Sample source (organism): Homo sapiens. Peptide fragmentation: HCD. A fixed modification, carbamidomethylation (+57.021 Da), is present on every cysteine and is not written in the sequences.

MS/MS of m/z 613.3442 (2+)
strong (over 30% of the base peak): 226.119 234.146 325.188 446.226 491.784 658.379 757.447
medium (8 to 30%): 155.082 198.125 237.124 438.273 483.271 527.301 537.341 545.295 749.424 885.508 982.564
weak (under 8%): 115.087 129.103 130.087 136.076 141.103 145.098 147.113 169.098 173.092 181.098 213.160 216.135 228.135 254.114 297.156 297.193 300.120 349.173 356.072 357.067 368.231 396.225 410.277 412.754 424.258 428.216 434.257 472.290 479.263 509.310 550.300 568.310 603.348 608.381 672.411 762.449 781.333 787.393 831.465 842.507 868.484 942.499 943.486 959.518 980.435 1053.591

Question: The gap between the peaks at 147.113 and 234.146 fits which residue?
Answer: Gap of 87.033 observed, consistent with residue mass 87.032 for serine (S).

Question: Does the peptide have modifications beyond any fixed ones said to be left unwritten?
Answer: No modifications to list.

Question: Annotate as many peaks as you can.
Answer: 147.113 y1 +K, 234.146 y2 +S, 349.173 y3 +D, 446.226 y4 +P, 545.295 y5 +V, 658.379 y6 +I, 757.447 y7 +V, 885.508 y8 +Q, 982.564 y9 +P, 491.784 y9++, 1053.591 y10 +A, 527.301 y10++, 173.092 b2 +AT, 568.310 b6, 129.103 y1-H2O, 130.087 y1-NH3, 428.216 y4-H2O, 868.484 y8-NH3, 483.271 y9-NH3++, 155.082 b2-H2O, 226.119 b3-H2O, 550.300 b6-H2O, 762.449 b8-H2O, 145.098 a2, 216.135 a3, 141.103 internal-AP-CO, 169.098 internal-AP, 213.160 internal-VI, 228.135 internal-QV, 297.156 internal-APQ, 300.120 internal-PDS, 325.188 internal-PQV, 396.225 internal-APQV, 438.273 internal-PQVI, 537.341 internal-PQVIV

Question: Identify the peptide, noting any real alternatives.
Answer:
1. ATAPQVIVPDSK - confident

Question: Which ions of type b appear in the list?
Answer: b2 and b6.